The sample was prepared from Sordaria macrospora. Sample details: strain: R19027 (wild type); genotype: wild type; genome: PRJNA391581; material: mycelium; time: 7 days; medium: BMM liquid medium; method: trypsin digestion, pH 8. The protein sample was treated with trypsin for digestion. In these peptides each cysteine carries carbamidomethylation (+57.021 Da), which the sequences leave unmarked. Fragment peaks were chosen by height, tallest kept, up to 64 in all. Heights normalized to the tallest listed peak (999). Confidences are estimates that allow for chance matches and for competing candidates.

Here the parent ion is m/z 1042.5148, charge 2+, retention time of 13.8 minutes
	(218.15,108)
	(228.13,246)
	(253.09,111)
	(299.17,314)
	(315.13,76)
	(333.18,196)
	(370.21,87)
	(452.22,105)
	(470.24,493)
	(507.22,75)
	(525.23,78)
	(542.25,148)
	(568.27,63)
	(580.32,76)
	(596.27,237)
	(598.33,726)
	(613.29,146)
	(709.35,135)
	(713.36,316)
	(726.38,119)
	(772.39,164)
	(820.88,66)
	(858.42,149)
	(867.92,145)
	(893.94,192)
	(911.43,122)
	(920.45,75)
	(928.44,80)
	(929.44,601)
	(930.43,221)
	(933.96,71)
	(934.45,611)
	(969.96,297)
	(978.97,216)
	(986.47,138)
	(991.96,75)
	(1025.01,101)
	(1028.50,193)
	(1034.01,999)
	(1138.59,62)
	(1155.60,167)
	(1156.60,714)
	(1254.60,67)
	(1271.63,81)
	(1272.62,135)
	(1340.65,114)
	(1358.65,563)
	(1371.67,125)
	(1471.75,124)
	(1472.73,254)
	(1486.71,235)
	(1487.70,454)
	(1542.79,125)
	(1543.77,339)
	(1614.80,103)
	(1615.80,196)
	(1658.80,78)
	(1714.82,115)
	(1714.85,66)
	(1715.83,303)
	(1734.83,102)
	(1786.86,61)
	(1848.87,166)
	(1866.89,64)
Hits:
* LNAAGDAISDKVSEN(+0.98)KHDAK	firm, 99%
Chemical formula: C86H142N26O34 | Share of listed intensity explained: 70% | Residues whose order the peaks leave open: L1-N2, G5-D6, S13-E14, A19-K20
Peak assignments: 218.15 is y2 | 228.13 is b2 | 253.09 is int(HD) | 299.17 is b3 | 315.13 is int(AAGD) | 333.18 is y3 | 370.21 is b4 | 452.22 is y4-H2O | 470.24 is y4 | 525.23 is b6-NH3 | 542.25 is b6 | 580.32 is y5-H2O | 596.27 is b7-NH3 | 598.33 is y5 | 613.29 is b7 | 709.35 is b8-NH3 | 713.36 is y6 | 726.38 is b8 | 820.88 is y15-NH3²⁺ | 867.92 is b17-NH3²⁺ | 911.43 is b10-NH3 | 920.45 is y18-NH3²⁺ | 928.44 is b10 | 929.44 is y8 | 933.96 is b18²⁺ | 1028.50 is y9 | 1034.01 is p-NH3²⁺ | 1138.59 is b12-NH3 | 1155.60 is b12 | 1156.60 is y10 | 1254.60 is y11-NH3 | 1271.63 is y11 | 1340.65 is y12-H2O | 1358.65 is y12 | 1371.67 is b14 | 1471.75 is y13 | 1486.71 is b15 | 1542.79 is y14 | 1614.80 is b16 | 1615.80 is b16 iso1 | 1714.82 is y16 | 1734.83 is b17-NH3 | 1848.87 is b18-H2O | 1866.89 is b18